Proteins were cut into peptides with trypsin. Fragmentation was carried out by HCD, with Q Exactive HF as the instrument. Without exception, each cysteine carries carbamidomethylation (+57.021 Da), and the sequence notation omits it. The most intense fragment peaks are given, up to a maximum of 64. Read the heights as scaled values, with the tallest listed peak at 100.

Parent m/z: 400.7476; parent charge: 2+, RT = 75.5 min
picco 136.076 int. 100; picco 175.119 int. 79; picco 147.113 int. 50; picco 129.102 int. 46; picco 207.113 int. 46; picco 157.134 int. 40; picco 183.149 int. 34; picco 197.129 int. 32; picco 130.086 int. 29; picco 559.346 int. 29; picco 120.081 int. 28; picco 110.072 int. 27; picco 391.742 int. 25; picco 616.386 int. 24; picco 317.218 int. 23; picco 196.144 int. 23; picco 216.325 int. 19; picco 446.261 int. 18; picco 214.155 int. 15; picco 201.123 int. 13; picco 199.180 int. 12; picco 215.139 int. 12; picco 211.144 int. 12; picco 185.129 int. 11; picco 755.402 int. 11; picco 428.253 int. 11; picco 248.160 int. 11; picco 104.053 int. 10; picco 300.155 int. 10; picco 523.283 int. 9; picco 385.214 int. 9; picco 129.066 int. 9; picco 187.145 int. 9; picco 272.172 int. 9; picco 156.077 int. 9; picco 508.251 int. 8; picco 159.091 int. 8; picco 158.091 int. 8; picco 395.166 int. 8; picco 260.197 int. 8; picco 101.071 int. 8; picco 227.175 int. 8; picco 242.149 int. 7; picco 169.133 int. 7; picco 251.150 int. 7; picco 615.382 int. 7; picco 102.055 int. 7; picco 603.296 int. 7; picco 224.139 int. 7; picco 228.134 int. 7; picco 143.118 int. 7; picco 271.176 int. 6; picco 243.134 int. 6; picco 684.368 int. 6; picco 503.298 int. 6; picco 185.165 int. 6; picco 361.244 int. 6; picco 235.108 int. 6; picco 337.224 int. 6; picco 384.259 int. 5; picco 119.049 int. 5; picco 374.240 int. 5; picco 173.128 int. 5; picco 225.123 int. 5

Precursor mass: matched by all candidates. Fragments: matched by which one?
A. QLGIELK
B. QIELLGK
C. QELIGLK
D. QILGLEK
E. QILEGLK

Choose E, QILEGLK. Counting the matched b and y ions gives 4 for A, 4 for B, 3 for C, 4 for D and 6 for E.

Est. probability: 99%
Assignments:
  101.071 a1
  102.055 immonium E
  129.102 y1-H2O
  130.086 y1-NH3
  147.113 y1
  214.155 a2
  224.139 b2-H2O
  225.123 b2-NH3
  242.149 b2
  260.197 y2
  300.155 internal LEG
  317.218 y3
  337.224 b3-H2O
  391.742 parent-H2O++
  428.253 y4-H2O
  446.261 y4
  523.283 b5-H2O
  559.346 y5